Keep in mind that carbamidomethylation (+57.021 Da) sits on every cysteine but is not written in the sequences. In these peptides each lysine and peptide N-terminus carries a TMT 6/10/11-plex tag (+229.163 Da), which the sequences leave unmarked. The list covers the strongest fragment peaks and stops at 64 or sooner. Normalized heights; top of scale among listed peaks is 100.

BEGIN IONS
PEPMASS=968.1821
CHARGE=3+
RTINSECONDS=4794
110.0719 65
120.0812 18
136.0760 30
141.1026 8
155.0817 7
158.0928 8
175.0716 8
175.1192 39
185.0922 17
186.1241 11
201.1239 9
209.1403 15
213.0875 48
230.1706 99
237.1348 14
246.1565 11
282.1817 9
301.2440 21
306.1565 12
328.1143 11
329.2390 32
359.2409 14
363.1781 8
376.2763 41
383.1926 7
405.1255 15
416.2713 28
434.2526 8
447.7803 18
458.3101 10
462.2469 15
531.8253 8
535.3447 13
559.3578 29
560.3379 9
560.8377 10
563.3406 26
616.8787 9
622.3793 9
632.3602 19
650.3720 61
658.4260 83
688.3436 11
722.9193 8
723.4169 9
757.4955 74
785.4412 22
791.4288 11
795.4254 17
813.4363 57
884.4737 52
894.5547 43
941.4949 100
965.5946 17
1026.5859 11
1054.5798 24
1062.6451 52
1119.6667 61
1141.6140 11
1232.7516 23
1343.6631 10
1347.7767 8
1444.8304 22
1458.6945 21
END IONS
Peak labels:
y1 175.1192
y2 246.1565
y3 359.2409
y4 458.3101
y5 559.3578
y6 658.4260
y7 757.4955
y8 894.5547
y8++ 447.7803
y9 965.5946
y10 1062.6451
y10++ 531.8253
y11 1119.6667
y11++ 560.3379
y12 1232.7516
y12++ 616.8787
y13 1347.7767
y14 1444.8304
y14++ 722.9193
b1 329.2390
b2 416.2713
b3 563.3406
b4 650.3720
b5 813.4363
b6 884.4737
b7 941.4949
b8 1054.5798
b9 1141.6140
b11 1343.6631
b12 1458.6945
y1-NH3 158.0928
b4-H2O 632.3602
b5-H2O 795.4254
a1 301.2440
a3 535.3447
a4 622.3793
a5 785.4412
a8 1026.5859
int. GP 155.0817
int. SS 175.0716
int. DP-CO 185.0922
int. LS 201.1239
int. HV-CO 209.1403
int. DP 213.0875
int. HV 237.1348
int. PAH 306.1565
int. DDP 328.1143
int. GPAH 363.1781
int. PDLG 383.1926
int. SSDD 405.1255
imm. H 110.0719
imm. F 120.0812
imm. Y 136.0760
whole tag 230.1706
y11++ isotope 560.8377
y14++ isotope 723.4169
Proposed peptides:
  VSFSYAGLSSDDPDLGPAHVVTVIAR [near certain]
Theoretical neutral mass: 2901.5075 Da; Precursor error: +5.8 ppm; Matched intensity: 93%; Backbone bonds with an ion: 24 of 25; Precursor neutral mass: 2901.524 Da

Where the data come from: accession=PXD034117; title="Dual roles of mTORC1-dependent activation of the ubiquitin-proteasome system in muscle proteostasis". Biological source: Mus musculus. Conditions of this sample: material: skeletal muscle. The proteins had been digested by trypsin. Mass spectrometer: Q Exactive HF.